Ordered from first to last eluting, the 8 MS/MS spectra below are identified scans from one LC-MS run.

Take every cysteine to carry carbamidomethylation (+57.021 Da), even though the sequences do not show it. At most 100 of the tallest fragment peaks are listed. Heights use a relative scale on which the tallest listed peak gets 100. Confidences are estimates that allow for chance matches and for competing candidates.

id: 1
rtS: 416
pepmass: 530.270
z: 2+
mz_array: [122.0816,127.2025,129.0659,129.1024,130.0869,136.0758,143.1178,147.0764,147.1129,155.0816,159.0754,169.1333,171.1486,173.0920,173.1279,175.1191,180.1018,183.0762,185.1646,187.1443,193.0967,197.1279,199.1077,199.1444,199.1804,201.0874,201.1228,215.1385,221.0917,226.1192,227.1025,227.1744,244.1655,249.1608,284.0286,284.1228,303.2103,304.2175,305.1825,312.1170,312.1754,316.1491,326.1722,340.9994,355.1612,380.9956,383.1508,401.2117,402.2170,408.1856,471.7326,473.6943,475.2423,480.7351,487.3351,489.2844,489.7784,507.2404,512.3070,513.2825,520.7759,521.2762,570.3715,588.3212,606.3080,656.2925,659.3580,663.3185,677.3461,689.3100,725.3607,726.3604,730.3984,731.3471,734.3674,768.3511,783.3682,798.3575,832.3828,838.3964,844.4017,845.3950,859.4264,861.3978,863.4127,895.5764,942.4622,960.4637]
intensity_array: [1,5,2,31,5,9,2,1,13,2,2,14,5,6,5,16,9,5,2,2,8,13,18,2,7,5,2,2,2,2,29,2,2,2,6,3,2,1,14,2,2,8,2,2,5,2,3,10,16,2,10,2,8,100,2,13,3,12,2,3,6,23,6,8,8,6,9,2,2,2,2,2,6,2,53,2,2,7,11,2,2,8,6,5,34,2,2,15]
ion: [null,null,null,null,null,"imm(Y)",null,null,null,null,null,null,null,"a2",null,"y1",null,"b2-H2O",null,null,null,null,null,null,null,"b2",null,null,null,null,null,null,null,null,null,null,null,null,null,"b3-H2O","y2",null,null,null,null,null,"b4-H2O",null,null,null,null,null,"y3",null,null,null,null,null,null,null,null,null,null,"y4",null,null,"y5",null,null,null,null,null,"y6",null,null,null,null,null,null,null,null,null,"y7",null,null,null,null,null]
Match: EAEAAIYHR [fairly high]
Taxon: Stylophora pistillata

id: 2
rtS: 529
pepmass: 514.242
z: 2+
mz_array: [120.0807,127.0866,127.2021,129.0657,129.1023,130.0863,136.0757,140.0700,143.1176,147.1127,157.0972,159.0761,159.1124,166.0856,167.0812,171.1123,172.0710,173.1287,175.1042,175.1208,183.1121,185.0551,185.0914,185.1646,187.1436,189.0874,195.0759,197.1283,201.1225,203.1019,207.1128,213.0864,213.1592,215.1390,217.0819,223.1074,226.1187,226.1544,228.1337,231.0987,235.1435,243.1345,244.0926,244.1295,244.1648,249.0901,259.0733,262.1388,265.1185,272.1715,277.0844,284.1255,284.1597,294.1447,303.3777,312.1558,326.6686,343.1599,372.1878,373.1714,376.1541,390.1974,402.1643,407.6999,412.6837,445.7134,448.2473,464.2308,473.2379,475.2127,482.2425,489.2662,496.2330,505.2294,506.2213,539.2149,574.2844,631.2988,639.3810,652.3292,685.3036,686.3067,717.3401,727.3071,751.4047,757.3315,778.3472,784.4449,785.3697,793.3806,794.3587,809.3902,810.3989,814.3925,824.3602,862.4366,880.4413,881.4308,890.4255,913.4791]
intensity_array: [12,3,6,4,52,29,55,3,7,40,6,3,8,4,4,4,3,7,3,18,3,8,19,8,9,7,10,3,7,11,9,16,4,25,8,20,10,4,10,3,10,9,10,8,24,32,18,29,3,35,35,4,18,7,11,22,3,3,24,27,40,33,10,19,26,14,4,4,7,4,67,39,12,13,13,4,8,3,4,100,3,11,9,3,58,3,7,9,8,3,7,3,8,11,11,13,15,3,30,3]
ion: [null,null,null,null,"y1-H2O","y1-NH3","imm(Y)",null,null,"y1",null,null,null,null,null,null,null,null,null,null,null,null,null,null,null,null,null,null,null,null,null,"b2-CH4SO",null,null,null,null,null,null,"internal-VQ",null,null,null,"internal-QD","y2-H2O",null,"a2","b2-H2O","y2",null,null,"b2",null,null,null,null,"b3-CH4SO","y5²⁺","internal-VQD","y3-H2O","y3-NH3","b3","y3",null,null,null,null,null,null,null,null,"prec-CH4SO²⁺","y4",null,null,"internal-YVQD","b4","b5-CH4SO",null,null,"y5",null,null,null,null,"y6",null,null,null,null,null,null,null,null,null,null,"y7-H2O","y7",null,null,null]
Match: M[Oxidation]EVYVQDK [high]
Taxon: Stylophora pistillata

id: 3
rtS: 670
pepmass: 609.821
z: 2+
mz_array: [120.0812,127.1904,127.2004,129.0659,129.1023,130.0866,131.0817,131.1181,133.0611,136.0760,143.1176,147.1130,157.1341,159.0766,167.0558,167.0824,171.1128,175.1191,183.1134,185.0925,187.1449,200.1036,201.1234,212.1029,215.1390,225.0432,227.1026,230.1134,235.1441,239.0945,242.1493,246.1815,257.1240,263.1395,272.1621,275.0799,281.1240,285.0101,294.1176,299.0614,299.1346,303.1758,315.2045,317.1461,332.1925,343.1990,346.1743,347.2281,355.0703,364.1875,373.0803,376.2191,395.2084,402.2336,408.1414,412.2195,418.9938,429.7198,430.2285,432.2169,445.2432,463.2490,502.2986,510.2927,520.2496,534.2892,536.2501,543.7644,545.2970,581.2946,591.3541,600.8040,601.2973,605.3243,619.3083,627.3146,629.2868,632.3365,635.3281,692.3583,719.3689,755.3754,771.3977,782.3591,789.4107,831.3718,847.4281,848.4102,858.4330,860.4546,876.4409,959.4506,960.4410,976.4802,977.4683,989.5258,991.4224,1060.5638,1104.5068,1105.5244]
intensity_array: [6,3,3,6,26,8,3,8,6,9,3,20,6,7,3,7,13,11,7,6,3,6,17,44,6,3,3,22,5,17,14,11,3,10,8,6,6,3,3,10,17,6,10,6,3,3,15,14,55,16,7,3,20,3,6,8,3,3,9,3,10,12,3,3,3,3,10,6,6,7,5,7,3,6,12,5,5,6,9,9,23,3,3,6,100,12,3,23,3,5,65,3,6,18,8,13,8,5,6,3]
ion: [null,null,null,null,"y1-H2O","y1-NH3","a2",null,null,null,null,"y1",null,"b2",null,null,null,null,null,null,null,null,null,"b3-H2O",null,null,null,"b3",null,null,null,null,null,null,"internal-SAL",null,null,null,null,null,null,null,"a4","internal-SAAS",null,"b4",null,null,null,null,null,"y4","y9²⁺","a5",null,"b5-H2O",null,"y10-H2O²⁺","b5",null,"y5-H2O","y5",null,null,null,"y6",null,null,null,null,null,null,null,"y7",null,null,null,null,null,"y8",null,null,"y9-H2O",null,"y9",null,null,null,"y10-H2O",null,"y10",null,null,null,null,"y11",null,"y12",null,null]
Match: ASALSPSAASGATK [high]

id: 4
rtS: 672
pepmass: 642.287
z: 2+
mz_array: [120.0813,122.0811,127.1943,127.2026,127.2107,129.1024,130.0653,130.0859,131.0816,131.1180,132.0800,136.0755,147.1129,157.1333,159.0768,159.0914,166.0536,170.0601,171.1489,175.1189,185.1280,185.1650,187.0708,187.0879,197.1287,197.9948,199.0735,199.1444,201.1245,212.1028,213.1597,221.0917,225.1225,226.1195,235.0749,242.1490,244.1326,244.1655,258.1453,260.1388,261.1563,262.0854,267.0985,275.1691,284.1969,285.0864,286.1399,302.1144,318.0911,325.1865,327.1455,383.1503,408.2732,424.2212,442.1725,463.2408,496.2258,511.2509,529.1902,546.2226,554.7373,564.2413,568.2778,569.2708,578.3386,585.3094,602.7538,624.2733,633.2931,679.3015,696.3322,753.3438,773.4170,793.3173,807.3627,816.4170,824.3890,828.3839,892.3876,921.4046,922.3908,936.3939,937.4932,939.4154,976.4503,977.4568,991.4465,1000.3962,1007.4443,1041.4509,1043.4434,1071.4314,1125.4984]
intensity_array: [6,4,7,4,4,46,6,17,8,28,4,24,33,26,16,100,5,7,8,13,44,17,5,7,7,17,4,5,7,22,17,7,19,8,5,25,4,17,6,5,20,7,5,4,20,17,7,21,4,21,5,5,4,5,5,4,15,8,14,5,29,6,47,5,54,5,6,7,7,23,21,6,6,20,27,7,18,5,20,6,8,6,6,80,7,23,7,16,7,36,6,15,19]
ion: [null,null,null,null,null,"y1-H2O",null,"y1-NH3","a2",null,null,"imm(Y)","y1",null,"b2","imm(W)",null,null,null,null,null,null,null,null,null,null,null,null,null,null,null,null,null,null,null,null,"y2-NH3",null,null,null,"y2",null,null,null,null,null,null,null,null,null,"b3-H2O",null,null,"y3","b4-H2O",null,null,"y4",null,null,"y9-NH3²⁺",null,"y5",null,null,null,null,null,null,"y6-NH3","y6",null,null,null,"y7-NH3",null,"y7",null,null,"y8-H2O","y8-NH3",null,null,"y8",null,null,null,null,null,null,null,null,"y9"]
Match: GTWDQQGSYNK [high]
Taxon: Stylophora pistillata

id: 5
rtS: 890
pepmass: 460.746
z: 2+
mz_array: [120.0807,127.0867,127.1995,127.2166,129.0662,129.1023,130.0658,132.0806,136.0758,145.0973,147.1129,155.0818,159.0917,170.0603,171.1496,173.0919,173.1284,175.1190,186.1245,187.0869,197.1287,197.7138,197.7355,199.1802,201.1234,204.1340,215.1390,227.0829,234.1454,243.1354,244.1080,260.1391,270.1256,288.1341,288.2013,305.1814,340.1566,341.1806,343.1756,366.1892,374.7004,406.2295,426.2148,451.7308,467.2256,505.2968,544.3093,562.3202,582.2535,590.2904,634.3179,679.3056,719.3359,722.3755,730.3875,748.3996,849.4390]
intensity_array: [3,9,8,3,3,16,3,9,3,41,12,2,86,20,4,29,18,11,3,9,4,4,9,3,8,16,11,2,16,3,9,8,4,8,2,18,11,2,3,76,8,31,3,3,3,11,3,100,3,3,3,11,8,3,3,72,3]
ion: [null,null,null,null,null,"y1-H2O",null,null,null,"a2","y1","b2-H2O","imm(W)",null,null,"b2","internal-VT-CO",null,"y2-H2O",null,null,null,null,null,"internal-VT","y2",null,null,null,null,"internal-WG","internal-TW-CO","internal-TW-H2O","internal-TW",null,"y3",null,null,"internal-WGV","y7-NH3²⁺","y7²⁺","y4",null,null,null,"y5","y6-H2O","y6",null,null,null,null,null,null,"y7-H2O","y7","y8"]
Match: ATWGVTTGK [high]
Taxon: Stylophora pistillata

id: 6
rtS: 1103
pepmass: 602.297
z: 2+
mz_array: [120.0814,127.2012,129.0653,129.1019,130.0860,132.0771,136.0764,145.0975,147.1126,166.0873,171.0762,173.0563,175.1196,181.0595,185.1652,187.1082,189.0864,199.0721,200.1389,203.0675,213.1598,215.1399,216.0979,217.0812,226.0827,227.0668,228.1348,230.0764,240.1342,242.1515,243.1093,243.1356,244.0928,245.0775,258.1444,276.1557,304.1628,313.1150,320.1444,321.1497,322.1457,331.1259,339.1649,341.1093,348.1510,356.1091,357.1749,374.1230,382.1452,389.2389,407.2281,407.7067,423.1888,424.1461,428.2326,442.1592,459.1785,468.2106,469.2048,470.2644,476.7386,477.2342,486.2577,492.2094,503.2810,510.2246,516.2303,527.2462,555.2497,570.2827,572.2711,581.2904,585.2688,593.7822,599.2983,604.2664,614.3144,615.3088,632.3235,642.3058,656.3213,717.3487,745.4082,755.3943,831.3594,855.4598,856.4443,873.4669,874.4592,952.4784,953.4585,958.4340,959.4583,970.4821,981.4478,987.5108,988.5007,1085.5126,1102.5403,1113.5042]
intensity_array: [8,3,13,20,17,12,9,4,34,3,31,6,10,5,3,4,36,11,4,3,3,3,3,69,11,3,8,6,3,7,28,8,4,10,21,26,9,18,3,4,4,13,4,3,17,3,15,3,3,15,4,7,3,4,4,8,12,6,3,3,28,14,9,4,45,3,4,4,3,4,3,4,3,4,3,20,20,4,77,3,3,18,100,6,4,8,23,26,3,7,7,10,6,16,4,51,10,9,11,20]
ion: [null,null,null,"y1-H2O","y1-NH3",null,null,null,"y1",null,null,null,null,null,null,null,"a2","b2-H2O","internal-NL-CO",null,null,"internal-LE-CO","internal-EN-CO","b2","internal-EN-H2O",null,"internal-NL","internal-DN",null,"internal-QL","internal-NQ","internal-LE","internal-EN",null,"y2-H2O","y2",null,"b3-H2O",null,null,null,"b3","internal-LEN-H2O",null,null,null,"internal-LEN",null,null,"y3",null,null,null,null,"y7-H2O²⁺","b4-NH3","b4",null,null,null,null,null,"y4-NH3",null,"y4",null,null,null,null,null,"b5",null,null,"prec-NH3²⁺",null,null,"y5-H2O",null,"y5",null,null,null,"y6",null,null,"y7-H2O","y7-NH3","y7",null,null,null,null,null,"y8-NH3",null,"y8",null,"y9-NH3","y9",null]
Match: TDNQLENLEK [high]
Taxon: Stylophora pistillata

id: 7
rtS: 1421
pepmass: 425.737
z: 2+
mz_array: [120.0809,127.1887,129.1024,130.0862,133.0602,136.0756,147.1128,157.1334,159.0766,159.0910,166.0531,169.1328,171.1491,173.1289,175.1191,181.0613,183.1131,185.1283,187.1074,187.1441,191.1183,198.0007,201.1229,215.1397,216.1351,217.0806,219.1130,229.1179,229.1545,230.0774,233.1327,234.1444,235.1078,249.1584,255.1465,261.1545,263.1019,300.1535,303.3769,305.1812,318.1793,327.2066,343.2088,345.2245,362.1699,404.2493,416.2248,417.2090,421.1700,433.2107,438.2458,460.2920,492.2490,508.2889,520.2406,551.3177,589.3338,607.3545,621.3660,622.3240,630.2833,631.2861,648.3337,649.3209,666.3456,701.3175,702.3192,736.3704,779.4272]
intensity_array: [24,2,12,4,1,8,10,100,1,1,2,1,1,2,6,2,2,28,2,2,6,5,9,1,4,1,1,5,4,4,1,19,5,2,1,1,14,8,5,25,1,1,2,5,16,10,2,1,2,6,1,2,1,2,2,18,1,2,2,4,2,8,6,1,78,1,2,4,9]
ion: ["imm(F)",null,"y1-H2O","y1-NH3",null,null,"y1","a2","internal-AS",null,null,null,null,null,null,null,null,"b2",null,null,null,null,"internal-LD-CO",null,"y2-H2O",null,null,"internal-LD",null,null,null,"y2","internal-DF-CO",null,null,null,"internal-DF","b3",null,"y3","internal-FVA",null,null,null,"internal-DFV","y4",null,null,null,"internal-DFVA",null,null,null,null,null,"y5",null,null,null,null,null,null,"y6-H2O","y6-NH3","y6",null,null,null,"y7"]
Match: ALDFVASK [high]
Taxon: Stylophora pistillata

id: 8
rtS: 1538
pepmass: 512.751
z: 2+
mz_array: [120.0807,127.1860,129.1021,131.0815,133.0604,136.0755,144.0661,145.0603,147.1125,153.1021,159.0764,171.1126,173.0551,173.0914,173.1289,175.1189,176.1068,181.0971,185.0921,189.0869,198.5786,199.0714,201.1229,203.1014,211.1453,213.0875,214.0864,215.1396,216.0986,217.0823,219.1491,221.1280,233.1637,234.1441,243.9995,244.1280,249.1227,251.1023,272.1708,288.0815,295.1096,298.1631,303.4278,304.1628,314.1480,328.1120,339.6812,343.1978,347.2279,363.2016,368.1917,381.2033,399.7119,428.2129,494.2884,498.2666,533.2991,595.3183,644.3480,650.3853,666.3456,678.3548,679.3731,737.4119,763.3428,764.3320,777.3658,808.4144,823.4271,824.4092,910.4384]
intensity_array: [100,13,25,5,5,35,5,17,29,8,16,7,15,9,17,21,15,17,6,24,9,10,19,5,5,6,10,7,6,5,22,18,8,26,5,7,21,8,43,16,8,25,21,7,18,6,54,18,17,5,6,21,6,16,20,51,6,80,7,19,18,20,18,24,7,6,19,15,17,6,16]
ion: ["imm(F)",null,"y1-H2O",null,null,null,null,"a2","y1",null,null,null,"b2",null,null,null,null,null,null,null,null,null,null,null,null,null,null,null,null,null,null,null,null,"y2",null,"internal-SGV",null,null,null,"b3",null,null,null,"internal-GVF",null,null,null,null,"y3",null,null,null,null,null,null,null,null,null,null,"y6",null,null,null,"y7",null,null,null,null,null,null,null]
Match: DGDSGVFISK [high]
Taxon: Stylophora pistillata

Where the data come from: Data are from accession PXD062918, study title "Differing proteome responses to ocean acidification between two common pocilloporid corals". The analysed material came from Stylophora pistillata. Tissue lysed in 5% SDS buffer with grinding and sonication, reduced (DTT), alkylated (IAA), ethanol-precipitated, digested with trypsin, C18 SPE desalted; label-free LC-MS/MS on Q Exactive HF (P. damicornis) and Orbitrap Fusion Lumos. Sample details: material: whole body tissue; treatment: seawater pCO2 ~480 ppm (control); time: 62 days; medium: seawater at 28 C; method: Q Exactive HF, label-free. Digestion protease: trypsin. How were the ions fragmented? By HCD.